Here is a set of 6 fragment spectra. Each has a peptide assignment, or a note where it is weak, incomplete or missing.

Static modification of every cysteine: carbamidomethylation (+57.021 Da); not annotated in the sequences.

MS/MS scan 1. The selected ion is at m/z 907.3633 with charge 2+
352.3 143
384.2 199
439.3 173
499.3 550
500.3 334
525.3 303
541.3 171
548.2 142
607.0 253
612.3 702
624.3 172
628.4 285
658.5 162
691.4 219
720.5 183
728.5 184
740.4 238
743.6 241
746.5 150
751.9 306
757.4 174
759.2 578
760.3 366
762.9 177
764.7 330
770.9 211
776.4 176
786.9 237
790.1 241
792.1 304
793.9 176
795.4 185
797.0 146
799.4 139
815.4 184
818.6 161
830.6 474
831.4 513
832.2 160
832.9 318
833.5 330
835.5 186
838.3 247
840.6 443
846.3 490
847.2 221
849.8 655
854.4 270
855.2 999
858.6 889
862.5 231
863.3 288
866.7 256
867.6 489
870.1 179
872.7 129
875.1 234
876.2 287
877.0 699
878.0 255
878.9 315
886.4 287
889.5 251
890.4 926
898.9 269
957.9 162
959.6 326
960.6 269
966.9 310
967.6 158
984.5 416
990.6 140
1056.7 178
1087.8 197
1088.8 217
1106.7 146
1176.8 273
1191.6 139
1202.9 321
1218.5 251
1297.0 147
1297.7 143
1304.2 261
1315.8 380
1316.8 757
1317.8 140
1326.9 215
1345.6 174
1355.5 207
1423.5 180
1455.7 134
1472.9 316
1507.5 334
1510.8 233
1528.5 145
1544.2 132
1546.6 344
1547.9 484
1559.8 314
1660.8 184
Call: DVQS[+79.9663]DTEEAFIDEVH
Confidence: 0.90
Close rivals: DVQSDT[+79.9663]EEAFIDEVH (0.05)
Precursor error: +1.6 ppm; Neutral mass: 1812.712 Da
Ions assigned, taking the likeliest candidate:
384.2 → y3
499.3 → y4
612.3 → y5
628.4 → b6-H3PO4
757.4 → b7-H3PO4
759.2 → y6
760.3 → y6 M+1
830.6 → y7
838.3 → b7-NH3
855.2 → b7
858.6 → precursor-H3PO4++
886.4 → b8-H3PO4
959.6 → y8
984.5 → b8
1088.8 → y9
1297.7 → b11-H2O
1315.8 → b11
1559.8 → b13

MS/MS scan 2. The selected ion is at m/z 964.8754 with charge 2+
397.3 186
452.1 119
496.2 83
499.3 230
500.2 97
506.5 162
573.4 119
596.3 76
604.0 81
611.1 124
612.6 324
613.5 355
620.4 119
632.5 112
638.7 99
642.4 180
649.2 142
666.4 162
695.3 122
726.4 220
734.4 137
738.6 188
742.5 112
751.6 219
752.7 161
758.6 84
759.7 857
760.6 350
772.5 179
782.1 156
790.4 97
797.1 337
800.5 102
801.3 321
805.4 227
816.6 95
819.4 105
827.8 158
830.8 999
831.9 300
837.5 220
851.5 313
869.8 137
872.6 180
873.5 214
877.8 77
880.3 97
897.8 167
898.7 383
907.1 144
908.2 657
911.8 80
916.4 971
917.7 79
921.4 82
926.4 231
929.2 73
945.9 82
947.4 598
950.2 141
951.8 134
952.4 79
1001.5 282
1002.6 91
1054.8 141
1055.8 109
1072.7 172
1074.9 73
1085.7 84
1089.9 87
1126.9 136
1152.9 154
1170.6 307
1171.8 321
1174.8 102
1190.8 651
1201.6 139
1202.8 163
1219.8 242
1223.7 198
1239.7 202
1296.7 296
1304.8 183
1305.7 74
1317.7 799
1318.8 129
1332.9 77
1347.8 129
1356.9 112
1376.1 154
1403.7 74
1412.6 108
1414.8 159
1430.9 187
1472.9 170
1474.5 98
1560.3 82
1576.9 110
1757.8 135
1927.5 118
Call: DDVQS[+79.9663]DTEEAFIDEVH
Confidence: 0.75
Close rivals: DDVQSDT[+79.9663]EEAFIDEVH (0.20)
Neutral mass: 1927.736 Da
Ions assigned, taking the likeliest candidate:
499.3 → y4
500.2 → y4 M+1
612.6 → y5
642.4 → b6-H3PO4
759.7 → y6
760.6 → y6 M+1
801.3 → y14-H3PO4++
830.8 → y7
831.9 → y7 M+1
872.6 → b8-H3PO4
952.4 → b8-H2O
1001.5 → b9-H3PO4
1002.6 → b9-H3PO4 M+1
1072.7 → b10-H3PO4
1170.6 → b10
1219.8 → b11-H3PO4
1304.8 → y11
1305.7 → y11 M+1
1317.7 → b11
1318.8 → b11 M+1
1332.9 → b12-H3PO4
1430.9 → b12
1576.9 → b14-H3PO4

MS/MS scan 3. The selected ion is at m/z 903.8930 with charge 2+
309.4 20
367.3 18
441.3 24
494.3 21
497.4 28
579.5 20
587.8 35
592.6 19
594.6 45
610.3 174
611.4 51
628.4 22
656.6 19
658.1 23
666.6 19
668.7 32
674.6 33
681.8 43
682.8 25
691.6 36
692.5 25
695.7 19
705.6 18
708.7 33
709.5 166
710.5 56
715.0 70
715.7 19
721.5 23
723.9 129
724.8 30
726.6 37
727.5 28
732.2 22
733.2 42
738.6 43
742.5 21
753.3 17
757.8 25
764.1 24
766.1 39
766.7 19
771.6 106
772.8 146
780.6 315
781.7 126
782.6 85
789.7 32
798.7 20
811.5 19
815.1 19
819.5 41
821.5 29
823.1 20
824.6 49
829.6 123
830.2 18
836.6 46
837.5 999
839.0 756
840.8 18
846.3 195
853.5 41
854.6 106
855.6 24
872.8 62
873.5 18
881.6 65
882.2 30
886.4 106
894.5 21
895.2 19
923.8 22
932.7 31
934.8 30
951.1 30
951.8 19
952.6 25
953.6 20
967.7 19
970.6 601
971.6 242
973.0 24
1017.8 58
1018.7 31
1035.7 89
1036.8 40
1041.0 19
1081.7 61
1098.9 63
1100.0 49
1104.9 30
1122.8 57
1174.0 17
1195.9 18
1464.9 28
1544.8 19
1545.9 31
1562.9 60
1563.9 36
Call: DEVHEVQPTSS[+79.9663]GSEIL
Confidence: 0.60
Close rivals: DEVHEVQPTSSGS[+79.9663]EIL (0.25); DEVHEVQPTS[+79.9663]SGSEIL (0.10)
Neutral mass: 1805.771 Da
Ions assigned, taking the likeliest candidate:
610.3 → b5
611.4 → b5 M+1
674.6 → y7-H3PO4
691.6 → b6-H2O
709.5 → b6
710.5 → b6 M+1
819.5 → b7-H2O
829.6 → b15-H2O++
837.5 → b7
846.3 → y15++
872.8 → y9-H3PO4
934.8 → b8
952.6 → y9-H2O
970.6 → y9
971.6 → y9 M+1
1035.7 → b9
1036.8 → b9 M+1
1081.7 → y10-NH3
1122.8 → b10

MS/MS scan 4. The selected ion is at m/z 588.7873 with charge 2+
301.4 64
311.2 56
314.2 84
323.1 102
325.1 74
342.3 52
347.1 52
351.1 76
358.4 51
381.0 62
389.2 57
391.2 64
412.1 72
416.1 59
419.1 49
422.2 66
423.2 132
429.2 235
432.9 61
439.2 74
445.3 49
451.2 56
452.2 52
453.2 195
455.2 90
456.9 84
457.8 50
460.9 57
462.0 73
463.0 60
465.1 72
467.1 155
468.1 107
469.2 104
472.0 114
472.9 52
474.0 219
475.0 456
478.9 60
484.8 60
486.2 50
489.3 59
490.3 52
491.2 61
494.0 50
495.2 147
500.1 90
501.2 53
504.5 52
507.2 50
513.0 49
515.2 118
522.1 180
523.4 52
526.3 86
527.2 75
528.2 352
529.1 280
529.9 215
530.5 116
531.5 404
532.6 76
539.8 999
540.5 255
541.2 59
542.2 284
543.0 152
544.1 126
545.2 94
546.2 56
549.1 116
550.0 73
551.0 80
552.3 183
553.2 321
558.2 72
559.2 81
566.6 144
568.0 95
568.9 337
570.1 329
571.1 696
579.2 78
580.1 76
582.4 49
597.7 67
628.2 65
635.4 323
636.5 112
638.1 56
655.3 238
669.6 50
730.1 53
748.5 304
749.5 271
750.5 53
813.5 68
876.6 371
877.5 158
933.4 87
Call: HILSALLQS[+79.9663]D
Confidence: 0.99
Precursor error: +1.1 ppm; Neutral mass: 1175.560 Da
Ions assigned:
412.1 → y3-NH3
423.2 → a4
429.2 → y3
451.2 → b4
539.8 → precursor-H3PO4++
542.2 → y4
635.4 → b6
636.5 → b6 M+1
655.3 → y5
748.5 → b7
813.5 → y7
876.6 → b8
877.5 → b8 M+1

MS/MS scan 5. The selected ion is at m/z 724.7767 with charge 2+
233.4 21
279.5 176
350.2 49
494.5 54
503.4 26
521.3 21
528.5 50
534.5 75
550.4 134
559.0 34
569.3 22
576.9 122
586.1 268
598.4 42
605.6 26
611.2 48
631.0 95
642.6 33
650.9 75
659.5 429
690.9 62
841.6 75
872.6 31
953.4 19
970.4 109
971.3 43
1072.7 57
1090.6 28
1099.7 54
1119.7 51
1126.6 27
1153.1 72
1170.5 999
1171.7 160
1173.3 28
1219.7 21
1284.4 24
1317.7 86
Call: DDVQS[+79.9663]DTEEAFI
Confidence: 0.80
Close rivals: DDVQSDT[+79.9663]EEAFI (0.20)
Neutral mass: 1447.539 Da
Ions assigned, taking the likeliest candidate:
279.5 → y2
350.2 → y3
642.6 → b6-H3PO4
841.6 → b7
872.6 → b8-H3PO4
953.4 → b8-NH3
970.4 → b8
971.3 → b8 M+1
1072.7 → b10-H3PO4
1099.7 → b9
1119.7 → y9
1170.5 → b10
1171.7 → b10 M+1
1219.7 → b11-H3PO4
1317.7 → b11

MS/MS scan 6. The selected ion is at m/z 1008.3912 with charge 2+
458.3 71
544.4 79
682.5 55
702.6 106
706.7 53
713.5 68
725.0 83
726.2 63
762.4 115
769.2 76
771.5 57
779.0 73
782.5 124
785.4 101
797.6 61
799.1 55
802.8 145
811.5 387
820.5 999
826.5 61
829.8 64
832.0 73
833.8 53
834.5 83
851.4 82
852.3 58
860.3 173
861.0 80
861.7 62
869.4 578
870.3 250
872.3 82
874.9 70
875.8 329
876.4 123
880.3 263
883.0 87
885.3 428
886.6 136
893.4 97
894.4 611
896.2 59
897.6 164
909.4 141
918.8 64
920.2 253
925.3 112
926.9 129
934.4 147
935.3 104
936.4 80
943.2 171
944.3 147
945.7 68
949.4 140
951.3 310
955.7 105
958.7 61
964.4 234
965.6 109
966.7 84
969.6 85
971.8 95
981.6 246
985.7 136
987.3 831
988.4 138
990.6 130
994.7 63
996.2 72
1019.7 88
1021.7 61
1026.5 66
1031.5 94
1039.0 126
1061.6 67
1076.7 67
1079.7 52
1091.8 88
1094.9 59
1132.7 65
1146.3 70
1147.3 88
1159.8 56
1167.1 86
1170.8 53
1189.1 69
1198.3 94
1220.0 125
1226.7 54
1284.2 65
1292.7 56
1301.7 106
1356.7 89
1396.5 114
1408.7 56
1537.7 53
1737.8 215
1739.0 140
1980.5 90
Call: DHVSEDDVQS[+79.9663]DTEEAFI
Confidence: 0.65
Close rivals: DHVS[+79.9663]EDDVQSDTEEAFI (0.25); DHVSEDDVQSDT[+79.9663]EEAFI (0.05)
Neutral mass: 2014.768 Da
Ions assigned, taking the likeliest candidate:
820.5 → b15-H3PO4++
869.4 → b15++
893.4 → y8-H3PO4
897.6 → b8
951.3 → y16++
1408.7 → b12
1537.7 → b13
1737.8 → b15
1739.0 → b15 M+1

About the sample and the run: The analysed material came from Homo sapiens. The study examines the nonconserved N-terminus of the piggyBac transposase and its predicted casein kinase phosphorylation sites in relation to transposition. Purified full-length transposase was analysed by LC-MS/MS to identify phosphorylation sites. The spectra were recorded on LTQ Orbitrap Velos. Fragment m/z values are accurate only to about 0.5.